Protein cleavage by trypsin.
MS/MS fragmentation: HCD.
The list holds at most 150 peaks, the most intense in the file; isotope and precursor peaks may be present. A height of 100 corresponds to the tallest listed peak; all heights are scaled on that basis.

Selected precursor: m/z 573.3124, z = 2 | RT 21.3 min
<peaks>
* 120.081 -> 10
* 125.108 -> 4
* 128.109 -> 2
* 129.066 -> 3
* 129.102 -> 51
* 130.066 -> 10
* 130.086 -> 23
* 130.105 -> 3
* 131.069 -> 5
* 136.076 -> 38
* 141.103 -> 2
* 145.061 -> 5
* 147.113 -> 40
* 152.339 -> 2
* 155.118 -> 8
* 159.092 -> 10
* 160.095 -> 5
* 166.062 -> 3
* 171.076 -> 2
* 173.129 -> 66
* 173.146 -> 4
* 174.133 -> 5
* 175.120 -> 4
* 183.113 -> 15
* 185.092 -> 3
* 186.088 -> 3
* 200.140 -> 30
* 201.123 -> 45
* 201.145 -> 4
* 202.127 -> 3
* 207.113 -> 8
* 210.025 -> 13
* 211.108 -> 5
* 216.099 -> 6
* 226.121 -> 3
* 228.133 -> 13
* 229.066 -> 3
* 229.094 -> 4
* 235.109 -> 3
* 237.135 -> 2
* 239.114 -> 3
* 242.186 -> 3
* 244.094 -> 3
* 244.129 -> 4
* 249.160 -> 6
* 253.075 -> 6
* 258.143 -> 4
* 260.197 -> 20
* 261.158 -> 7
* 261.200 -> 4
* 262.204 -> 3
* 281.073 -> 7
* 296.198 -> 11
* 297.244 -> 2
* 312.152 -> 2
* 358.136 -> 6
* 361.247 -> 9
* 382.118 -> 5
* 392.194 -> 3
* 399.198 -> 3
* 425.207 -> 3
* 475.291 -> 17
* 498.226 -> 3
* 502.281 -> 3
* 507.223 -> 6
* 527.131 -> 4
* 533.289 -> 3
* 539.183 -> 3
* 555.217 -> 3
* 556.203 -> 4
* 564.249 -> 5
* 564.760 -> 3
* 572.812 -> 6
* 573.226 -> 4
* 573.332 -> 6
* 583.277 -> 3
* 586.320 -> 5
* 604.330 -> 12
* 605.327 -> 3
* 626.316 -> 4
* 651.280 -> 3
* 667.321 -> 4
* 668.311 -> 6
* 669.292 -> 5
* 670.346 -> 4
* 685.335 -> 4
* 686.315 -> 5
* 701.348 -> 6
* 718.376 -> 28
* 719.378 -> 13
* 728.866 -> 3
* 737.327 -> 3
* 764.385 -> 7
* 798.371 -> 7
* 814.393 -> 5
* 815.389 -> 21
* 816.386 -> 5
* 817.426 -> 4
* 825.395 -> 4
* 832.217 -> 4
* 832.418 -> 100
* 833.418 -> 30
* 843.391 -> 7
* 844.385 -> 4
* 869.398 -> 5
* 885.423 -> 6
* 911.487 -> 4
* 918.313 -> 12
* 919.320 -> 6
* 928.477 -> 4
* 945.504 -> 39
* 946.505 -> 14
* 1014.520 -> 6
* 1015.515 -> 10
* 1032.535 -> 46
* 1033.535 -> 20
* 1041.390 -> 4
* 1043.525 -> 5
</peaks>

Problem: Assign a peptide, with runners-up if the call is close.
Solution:
#1 LSINNENTLK: 99%

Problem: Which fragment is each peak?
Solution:
m/z 832.42: y(7)
m/z 173.13: a(2)
m/z 129.10: y(1)-H2O
m/z 1032.54: y(9)
m/z 201.12: b(2)
m/z 147.11: y(1)
m/z 945.50: y(8)
m/z 200.14: internal IN-CO
m/z 833.42: y(7)+i
m/z 718.38: y(6)
m/z 130.09: y(1)-NH3
m/z 815.39: y(7)-NH3
m/z 260.20: y(2)
m/z 1033.54: y(9)+i
m/z 475.29: y(4)
m/z 183.11: b(2)-H2O
m/z 946.51: y(8)+i
m/z 228.13: internal IN
m/z 719.38: y(6)+i
m/z 604.33: y(5)
m/z 296.20: b(3)-H2O
m/z 1015.52: y(9)-NH3
m/z 361.25: y(3)
m/z 358.14: internal NNE
m/z 701.35: y(6)-NH3
m/z 1014.52: y(9)-H2O
m/z 216.10: internal NT
m/z 586.32: y(5)-H2O
m/z 816.39: y(7)-NH3+i
m/z 869.40: b(8)-NH3
m/z 174.13: a(2)+i
m/z 229.09: internal NN
m/z 928.48: y(8)-NH3
m/z 201.15: internal IN-CO+i
m/z 261.20: y(2)+i
m/z 242.19: y(2)-H2O
m/z 202.13: b(2)+i
m/z 244.09: internal NE
m/z 130.11: y(1)-H2O+i

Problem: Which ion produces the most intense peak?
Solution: The m/z 832.418 peak is y(7), meaning the last 7 residues (NNENTLK), charge 1+.